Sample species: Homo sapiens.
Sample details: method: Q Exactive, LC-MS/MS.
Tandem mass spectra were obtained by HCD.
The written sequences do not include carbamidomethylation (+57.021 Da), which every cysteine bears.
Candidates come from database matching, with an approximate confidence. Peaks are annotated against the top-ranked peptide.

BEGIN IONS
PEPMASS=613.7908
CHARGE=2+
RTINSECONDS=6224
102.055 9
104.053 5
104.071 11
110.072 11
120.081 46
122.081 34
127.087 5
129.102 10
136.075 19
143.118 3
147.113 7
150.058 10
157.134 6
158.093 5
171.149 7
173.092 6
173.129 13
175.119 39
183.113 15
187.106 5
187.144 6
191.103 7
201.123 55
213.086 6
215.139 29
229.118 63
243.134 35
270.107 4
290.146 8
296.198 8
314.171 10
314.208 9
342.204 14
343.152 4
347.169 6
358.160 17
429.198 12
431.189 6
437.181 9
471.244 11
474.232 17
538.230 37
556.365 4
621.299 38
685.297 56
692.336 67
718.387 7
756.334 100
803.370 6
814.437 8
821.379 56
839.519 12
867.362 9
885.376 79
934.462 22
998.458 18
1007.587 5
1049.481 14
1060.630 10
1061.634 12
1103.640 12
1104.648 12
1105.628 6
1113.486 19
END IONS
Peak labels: 175.119 = y1 +R; 290.146 = y2 +D; 437.181 = y3 +M[Oxidation]; 538.230 = y4 +T; 685.297 = y5 +F; 343.152 = y5(2+); 756.334 = y6 +A; 885.376 = y7 +E; 998.458 = y8 +I; 1113.486 = y9 +D; 229.118 = b2 +LD; 342.204 = b3 +I; 471.244 = b4 +E; 158.093 = y1-NH3; 474.232 = y4-CH4SO; 621.299 = y5-CH4SO; 692.336 = y6-CH4SO; 821.379 = y7-CH4SO; 867.362 = y7-H2O; 934.462 = y8-CH4SO; 201.123 = a2; 314.208 = a3; 215.139 = internal-IE-CO; 243.134 = internal-IE; 314.171 = internal-IEA; 358.160 = internal-DIE; 429.198 = internal-DIEA; 102.055 = immonium E; 104.053 = immonium M; 120.081 = immonium F
Ranking:
1) LDIEAFTM[Oxidation]DR	secure, 99%
PTMs: oxidation on M8
Molecular formula: C52H83N13O19S
Theoretical neutral mass: 1225.5649 Da
Precursor error: +1.8 ppm
Matched intensity: 74%
From protein: Argininosuccinate synthase (ASS1, P00966)
Stretches of unproven order: none